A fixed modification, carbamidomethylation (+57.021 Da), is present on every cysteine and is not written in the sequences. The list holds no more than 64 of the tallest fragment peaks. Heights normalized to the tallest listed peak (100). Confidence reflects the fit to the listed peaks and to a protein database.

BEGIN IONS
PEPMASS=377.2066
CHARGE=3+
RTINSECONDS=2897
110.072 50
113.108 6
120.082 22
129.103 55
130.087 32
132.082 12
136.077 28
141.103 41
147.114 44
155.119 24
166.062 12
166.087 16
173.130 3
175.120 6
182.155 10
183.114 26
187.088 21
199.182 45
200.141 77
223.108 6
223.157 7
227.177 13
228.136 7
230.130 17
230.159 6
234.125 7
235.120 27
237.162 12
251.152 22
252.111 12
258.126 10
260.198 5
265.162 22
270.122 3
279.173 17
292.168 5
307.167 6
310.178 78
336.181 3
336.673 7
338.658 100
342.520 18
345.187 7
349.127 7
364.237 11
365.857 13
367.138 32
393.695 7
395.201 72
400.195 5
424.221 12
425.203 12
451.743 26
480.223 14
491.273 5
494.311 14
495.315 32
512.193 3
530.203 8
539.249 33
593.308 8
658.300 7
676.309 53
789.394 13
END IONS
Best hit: NILIHN(deam)NYK (50%); alternatively NILIHNN(deam)YK (45%)
The peaks do not settle the modification site.
Measured neutral mass: 1128.598 Da
Peaks accounted for, assuming the first: 147.11 y1; 310.18 y2; 424.22 y3; 539.25 y4; 676.31 y5; 338.66 y5(2+); 789.39 y6; 395.20 y6(2+); 451.74 y7(2+); 228.14 b2; 129.10 y1-18; 130.09 y1-17; 292.17 y2-18; 345.19 b6-17(2+); 200.14 a2; 199.18 internal IL-28; 223.16 internal IH-28; 227.18 internal IL; 251.15 internal IH; 364.24 internal LIH; 367.14 internal HN(deam)N; 480.22 internal IHN(deam)N; 530.20 internal HN(deam)NY; 110.07 immonium H; 136.08 immonium Y

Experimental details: Material from Homo sapiens was analysed. Cleavage enzyme: trypsin. The method of fragmentation was HCD.